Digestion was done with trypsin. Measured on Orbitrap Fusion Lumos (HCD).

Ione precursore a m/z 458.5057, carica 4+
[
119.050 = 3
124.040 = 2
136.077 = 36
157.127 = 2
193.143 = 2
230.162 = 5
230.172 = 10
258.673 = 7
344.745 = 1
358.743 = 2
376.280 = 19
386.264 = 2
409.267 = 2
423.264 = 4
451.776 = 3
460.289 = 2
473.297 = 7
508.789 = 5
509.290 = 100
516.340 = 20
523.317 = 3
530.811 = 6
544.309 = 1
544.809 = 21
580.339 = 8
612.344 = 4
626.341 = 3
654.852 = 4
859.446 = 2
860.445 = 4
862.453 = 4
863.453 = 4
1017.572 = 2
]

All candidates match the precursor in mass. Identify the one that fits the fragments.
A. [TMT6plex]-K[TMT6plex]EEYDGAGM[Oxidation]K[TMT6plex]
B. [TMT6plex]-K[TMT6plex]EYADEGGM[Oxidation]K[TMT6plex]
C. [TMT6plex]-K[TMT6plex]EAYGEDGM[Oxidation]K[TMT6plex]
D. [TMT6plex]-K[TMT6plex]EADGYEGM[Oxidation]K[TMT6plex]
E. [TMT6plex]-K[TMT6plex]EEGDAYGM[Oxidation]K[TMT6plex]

Choice E, [TMT6plex]-K[TMT6plex]EEGDAYGM[Oxidation]K[TMT6plex]. Matched b and y fragment ions: 7 for A, 6 for B, 6 for C, 7 for D and 11 for E.

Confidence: 99%
Assignments: 136.077 is imm. Y; 230.172 is tag ion; 358.743 is b2++; 376.280 is y1; 423.264 is b3++; 451.776 is b4++; 509.290 is b5++; 516.340 is y3-CH4SO; 523.317 is y2; 544.809 is b6++; 580.339 is y3; 626.341 is b7++; 654.852 is b8++; 1017.572 is b5